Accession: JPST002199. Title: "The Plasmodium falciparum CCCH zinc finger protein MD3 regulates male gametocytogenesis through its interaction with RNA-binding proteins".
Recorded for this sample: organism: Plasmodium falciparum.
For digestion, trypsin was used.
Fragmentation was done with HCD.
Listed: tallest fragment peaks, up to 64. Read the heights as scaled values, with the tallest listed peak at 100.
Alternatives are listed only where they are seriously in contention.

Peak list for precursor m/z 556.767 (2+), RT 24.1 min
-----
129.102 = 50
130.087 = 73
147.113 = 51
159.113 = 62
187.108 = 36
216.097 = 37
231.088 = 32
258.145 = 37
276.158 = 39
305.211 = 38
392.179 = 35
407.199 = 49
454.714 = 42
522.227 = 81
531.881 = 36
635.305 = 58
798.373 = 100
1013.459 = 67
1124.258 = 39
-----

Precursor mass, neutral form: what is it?
It comes to 1111.519 Da, via (m/z − 1.00728) × 2.

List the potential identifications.
VSQYLDMEK
Confidence: 99%

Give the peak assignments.
129.102: y1-H2O; 130.087: y1-NH3; 147.113: y1; 159.113: a2; 187.108: b2; 216.097: int. SQ; 258.145: y2-H2O; 276.158: y2; 392.179: int. YLD; 407.199: y3; 454.714: y7-H2O^2; 522.227: y4; 635.305: y5; 798.373: y6; 1013.459: y8